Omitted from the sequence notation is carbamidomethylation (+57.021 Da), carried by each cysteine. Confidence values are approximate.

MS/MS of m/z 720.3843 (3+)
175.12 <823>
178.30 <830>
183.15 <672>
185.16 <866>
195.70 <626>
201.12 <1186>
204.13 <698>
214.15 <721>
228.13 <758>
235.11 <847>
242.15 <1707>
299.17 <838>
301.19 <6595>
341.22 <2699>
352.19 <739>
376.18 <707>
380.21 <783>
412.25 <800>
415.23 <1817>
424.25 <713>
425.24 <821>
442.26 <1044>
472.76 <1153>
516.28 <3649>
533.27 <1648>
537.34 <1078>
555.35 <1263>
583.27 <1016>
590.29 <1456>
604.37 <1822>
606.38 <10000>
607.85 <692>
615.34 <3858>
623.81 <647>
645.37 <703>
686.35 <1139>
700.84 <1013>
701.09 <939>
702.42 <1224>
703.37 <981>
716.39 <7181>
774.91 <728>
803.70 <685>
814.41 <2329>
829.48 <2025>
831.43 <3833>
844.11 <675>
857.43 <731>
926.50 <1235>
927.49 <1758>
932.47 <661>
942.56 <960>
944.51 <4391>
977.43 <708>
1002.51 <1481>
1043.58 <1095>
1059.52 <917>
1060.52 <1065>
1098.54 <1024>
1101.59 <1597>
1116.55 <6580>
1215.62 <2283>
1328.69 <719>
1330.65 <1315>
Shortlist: none found
Precursor neutral mass: 2158.131 Da

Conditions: Taxonomy: Homo sapiens. The digestion used trypsin. Fragmentation by HCD; spectra measured on Orbitrap Fusion Lumos.